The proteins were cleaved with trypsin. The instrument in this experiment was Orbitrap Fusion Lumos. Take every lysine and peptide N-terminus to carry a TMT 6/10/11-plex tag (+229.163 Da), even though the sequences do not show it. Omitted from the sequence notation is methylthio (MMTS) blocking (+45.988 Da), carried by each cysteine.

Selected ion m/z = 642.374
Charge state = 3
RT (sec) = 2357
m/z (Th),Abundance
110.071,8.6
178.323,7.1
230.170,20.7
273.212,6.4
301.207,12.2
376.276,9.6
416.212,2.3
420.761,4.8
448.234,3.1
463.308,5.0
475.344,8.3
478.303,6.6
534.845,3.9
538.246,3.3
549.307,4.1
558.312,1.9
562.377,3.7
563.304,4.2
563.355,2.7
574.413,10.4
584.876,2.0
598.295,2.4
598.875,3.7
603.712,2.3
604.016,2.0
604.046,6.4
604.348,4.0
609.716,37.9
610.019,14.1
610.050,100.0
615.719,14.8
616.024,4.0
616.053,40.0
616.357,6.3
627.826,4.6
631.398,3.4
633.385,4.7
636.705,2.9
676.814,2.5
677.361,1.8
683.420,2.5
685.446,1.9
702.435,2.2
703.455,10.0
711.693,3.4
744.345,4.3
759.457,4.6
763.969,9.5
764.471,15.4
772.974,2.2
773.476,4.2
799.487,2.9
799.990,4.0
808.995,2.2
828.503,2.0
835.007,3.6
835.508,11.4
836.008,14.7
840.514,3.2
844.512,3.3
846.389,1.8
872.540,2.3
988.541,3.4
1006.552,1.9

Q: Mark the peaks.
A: 609.72 -> parent-H3PO4+++, 230.17 -> intact tag, 764.47 -> y11-H3PO4++ iso1, 301.21 -> b1, 376.28 -> y1, 763.97 -> y11-H3PO4++, 478.30 -> b5++, 273.21 -> a1, 463.31 -> y2, 633.39 -> b9-H3PO4++, 759.46 -> y6-H3PO4, 534.85 -> b6++, 598.88 -> b8++, 562.38 -> y3, 631.40 -> y4-H3PO4, 636.71 -> parent-NH3+++, 563.36 -> b7++, 872.54 -> y7-H3PO4, 702.44 -> y5-H3PO4

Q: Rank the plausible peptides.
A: APAKELGAS(ph)VSK, probability 99%

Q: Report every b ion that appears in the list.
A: b1, b5, b6, b7 and b8.

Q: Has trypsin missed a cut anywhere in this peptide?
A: The sequence shows 1: after K4.